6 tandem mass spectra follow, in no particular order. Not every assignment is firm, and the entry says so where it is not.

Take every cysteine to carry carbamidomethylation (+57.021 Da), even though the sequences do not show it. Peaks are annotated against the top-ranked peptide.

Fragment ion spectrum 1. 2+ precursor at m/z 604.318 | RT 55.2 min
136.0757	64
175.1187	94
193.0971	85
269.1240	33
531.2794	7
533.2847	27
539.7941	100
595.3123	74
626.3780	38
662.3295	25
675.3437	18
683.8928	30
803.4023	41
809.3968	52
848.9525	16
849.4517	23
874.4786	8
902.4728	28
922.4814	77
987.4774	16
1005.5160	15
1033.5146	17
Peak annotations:
  175.1187 y1
  533.2847 y4
  662.3295 y5
  809.3968 y6
  922.4814 y7
  539.7941 y8(2+)
  675.3437 b5
  803.4023 b6
  902.4728 b7
  1033.5146 b8
  531.2794 y8-17(2+)
  269.1240 b2-17
  874.4786 a7
  1005.5160 a8
  595.3123 prec-18(2+)
ID: ERLFEQVMR - secure
PTMs: none
Formula: C52H86N16O15S
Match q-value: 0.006
Protein match: Myeloperoxidase (MPO, P05164)

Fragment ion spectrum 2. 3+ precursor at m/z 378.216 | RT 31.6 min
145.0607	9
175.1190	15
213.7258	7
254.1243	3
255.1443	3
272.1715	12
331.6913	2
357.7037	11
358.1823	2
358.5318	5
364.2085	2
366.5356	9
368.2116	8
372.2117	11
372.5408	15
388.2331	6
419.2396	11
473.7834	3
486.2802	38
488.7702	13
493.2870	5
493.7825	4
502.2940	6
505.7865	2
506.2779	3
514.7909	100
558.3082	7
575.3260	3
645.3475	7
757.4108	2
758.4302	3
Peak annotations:
  175.1190 y1
  272.1715 y2
  419.2396 y3
  331.6913 y5(2+)
  388.2331 y6(2+)
  145.0607 b2
  358.1823 b4
  357.7037 b7(2+)
  255.1443 y2-17
  645.3475 y5-17
  758.4302 y6-17
  486.2802 y8-17(2+)
  514.7909 y9-17(2+)
  372.2117 prec-18(3+)
  372.5408 prec-17(3+)
ID: SGGRLSRFPR - secure
PTMs: none
Formula: C48H81N19O13
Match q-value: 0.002
Protein match: Azurocidin (AZU1, P20160)

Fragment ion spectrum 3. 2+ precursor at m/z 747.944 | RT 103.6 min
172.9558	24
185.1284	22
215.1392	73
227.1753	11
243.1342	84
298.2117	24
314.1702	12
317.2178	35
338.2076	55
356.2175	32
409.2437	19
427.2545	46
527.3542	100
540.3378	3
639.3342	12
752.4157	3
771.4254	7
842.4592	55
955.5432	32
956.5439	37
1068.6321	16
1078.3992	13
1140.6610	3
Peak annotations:
  842.4592 y7
  955.5432 y8
  1068.6321 y9
  185.1284 b2
  314.1702 b3
  427.2545 b4
  540.3378 b5
  409.2437 b4-18
  338.2076 internal-ELL-18
  356.2175 internal-ELL
  956.5439 y8 M+1
ID: LAELLLRNPKDGR - favoured

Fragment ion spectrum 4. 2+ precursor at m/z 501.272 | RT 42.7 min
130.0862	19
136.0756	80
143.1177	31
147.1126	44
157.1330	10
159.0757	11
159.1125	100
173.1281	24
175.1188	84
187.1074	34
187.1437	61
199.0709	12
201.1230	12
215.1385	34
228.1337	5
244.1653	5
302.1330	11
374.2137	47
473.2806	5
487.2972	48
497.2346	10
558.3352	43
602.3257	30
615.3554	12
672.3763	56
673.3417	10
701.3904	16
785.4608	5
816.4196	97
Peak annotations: none made
ID: not identified

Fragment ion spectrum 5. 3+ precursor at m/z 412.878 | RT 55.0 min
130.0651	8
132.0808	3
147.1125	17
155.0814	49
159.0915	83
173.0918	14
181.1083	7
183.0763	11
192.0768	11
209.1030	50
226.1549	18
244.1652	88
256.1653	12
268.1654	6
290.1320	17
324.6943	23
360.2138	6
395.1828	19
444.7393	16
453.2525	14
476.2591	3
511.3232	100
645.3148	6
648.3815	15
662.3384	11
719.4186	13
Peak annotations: none made
ID: not identified

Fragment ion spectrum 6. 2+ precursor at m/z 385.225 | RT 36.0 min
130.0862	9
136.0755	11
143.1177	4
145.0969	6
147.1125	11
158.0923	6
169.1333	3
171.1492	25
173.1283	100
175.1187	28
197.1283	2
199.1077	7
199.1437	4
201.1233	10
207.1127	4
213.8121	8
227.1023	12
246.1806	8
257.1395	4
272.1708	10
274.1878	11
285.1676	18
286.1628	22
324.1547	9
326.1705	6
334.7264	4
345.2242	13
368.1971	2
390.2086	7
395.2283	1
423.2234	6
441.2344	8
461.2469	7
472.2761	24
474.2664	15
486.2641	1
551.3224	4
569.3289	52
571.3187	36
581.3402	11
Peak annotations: none made
ID: unknown

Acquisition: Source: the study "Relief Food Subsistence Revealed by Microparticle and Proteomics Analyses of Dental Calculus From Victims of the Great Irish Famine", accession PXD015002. The analysed material came from Homo sapiens. Proteomic and microparticle analysis of archaeological dental calculus from famine victims buried at a nineteenth-century workhouse, aimed at reconstructing diet variability. Dietary proteins (e.g. milk, egg) were identified in calculus from individual skeletons, with extraction and injection blanks run to monitor contamination. Decalcified dental calculus extracted in an ancient protein clean lab, digested by modified FASP with trypsin; LC-MS/MS on Q Exactive HF coupled to ACQUITY UPLC M-Class. Proteolytic enzyme: trypsin.